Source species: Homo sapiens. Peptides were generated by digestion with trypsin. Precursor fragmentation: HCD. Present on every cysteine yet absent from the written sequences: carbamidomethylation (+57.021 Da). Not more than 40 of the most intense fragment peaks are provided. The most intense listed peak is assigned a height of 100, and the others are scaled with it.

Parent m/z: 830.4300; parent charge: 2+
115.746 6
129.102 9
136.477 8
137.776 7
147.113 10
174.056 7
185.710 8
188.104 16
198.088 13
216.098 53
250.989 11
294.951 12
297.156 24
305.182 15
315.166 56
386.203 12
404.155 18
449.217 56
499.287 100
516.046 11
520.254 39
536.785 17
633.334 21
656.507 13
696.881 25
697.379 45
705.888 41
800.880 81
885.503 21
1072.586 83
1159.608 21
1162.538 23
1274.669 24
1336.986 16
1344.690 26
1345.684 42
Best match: NTVANSPQTLLAGMNK at M+1
Assignment confidence: fairly high, 90%
Runners-up: none found
Mods: none
Monoisotopic mass: 1657.8458 Da
Intensity explained: 49%
Bond coverage: 9 of 15
Precursor neutral mass: 1658.845 Da (M+1 peak)
Marked peaks:
115.746 6 ?
129.102 9 y1-18
136.477 8 ?
137.776 7 ?
147.113 10 y1
174.056 7 ?
185.710 8 ?
188.104 16 a2
198.088 13 b2-18
216.098 53 b2
250.989 11 ?
294.951 12 ?
297.156 24 b3-18
305.182 15 ?
315.166 56 b3
386.203 12 b4
404.155 18 ?
449.217 56 y4
499.287 100 ?
516.046 11 ?
520.254 39 y5
536.785 17 ?
633.334 21 y6
656.507 13 ?
696.881 25 ?
697.379 45 ?
705.888 41 ?
800.880 81 ?
885.503 21 ?
1072.586 83 y10
1159.608 21 y11
1162.538 23 ?
1274.669 24 ?
1336.986 16 ?
1344.690 26 y13
1345.684 42 y13 isotope